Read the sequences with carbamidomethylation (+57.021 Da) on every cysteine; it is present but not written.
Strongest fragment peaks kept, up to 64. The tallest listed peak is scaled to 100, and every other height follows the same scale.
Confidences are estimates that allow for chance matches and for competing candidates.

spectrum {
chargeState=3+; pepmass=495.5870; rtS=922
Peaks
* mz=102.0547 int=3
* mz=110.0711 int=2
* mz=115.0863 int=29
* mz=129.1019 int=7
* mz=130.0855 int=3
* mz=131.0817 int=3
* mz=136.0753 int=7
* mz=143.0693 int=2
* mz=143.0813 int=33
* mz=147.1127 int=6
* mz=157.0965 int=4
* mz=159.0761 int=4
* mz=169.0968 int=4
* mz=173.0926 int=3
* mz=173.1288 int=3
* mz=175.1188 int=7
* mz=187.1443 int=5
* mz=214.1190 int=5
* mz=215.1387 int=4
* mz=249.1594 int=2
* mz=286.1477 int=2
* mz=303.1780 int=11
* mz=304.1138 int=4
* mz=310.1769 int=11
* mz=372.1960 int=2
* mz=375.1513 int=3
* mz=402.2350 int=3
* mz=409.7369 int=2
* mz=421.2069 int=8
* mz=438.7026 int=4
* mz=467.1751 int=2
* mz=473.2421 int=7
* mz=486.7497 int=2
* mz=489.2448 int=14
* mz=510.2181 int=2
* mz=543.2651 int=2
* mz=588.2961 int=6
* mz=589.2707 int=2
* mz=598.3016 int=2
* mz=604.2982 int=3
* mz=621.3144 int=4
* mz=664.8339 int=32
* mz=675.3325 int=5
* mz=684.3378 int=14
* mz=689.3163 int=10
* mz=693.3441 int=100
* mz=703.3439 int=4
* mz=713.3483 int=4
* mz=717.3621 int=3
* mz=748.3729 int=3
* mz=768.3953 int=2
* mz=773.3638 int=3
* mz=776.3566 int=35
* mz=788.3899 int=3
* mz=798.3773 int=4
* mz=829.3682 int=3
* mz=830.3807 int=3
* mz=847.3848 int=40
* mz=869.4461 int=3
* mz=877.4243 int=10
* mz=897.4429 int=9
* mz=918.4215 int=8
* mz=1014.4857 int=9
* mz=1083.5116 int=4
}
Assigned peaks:
m/z 175.1188: y1 +R
m/z 303.1780: y2 +Q
m/z 489.2448: y4 +GE
m/z 717.3621: y6 +EV
m/z 788.3899: y7 +A
m/z 1014.4857: y9 +PE
m/z 621.3144: y11^2+ +AR
m/z 664.8339: y12^2+ +S
m/z 693.3441: y13^2+ +G
m/z 157.0965: b2 +VG
m/z 768.3953: b8
m/z 897.4429: b9 +E
m/z 286.1477: y2-17
m/z 684.3378: y13-18^2+
m/z 129.1019: a2
m/z 869.4461: a9
m/z 131.0817: SA-28 internal
m/z 159.0761: SA internal
m/z 372.1960: GSAR internal
m/z 102.0547: E immonium
Match: VGSARPEAEVGEQR
Confidence in the match: secure
Formula: C60H101N21O23
Bonds covered: 10 of 13
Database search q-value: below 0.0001
Observed mass: 1483.739 Da
Stretches of unproven order: A4-R5, P6-E7, G11-E12

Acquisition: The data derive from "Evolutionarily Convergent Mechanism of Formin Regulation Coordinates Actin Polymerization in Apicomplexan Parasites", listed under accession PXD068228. Taxon: Toxoplasma gondii ME49. The sample: strain: ME49; extract: in-gel tryptic digest. Digested with trypsin. Mass spectrometer: Orbitrap Eclipse.